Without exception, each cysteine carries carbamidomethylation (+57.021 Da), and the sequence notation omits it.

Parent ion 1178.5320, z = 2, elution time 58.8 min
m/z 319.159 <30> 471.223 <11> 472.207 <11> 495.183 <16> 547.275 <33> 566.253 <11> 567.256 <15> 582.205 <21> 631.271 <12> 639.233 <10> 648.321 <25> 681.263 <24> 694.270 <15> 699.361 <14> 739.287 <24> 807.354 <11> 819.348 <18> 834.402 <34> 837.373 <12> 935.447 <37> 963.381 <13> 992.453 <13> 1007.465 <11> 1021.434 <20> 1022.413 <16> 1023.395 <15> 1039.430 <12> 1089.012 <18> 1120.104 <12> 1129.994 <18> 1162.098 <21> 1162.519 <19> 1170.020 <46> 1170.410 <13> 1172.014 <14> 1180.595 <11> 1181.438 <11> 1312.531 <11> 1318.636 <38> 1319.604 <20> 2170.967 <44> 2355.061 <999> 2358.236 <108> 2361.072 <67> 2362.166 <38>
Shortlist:
1. VSTDYDGVSNPNTATWTDIDGK (good, 90%)
Mods: none
Theoretical neutral mass: 2355.0503 Da
Error: -0.3 ppm
Cleavages seen: 9 of 21
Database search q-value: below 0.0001
Peak identities:
319.159	y3
547.275	y5
566.253	b5
648.321	y6
681.263	b6
819.348	b8-H2O
834.402	y7
837.373	b8
935.447	y8
1170.020	precursor-NH3^2
1318.636	y12

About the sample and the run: Sample organism: Flavobacterium johnsoniae. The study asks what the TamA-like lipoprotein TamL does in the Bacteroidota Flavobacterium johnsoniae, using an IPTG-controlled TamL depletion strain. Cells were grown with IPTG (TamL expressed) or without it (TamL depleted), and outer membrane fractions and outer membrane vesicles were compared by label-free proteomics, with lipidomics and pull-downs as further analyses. Recorded for this sample: medium: CYE medium. Protein cleavage by trypsin. Instrument for these spectra: timsTOF Pro.